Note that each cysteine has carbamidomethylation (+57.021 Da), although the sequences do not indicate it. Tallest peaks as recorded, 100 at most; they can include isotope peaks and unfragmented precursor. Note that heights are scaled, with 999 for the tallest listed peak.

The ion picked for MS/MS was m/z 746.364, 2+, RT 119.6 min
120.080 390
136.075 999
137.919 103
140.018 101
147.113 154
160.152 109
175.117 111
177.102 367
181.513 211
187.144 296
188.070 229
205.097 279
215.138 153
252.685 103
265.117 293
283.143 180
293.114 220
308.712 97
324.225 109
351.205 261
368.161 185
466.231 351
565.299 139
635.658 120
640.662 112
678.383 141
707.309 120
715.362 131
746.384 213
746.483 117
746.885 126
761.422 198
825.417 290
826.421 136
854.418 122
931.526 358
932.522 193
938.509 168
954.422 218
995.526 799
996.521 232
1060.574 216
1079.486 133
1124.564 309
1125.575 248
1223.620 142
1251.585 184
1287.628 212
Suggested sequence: GFYEGIM[Oxidation]LVDGFK
Estimated probability: 0.99
Mods: oxidation on M7; Chemical formula: C70H102N14O20S; Calculated mass: 1490.7116 Da; Share of listed intensity explained: 67%; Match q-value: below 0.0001; Protein match: Leucine--tRNA ligase, cytoplasmic (LARS1, Q9P2J5); Organism: Homo sapiens
Ions assigned:
- 120.080: immonium F
- 136.075: immonium Y
- 147.113: y1
- 177.102: a2
- 205.097: b2
- 265.117: internal-YE-28
- 293.114: internal-YE
- 351.205: y3
- 368.161: b3
- 466.231: y4
- 565.299: y5
- 678.383: y6
- 761.422: y7-64
- 825.417: y7
- 826.421: y7 13C
- 931.526: y9-64
- 932.522: y9-64 13C
- 938.509: y8
- 995.526: y9
- 996.521: y9 13C
- 1060.574: y10-64
- 1124.564: y10
- 1125.575: y10 13C
- 1287.628: y11

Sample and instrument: Sample species: Homo sapiens. Experimental condition: strain: HEK293T; material: cells; genotype: overexpression of FLAG-tagged LARS; extract: anti-FLAG affinity purification, in-gel digest of LARS band. For digestion, trypsin was used. Measurements were performed with Orbitrap Eclipse as the instrument.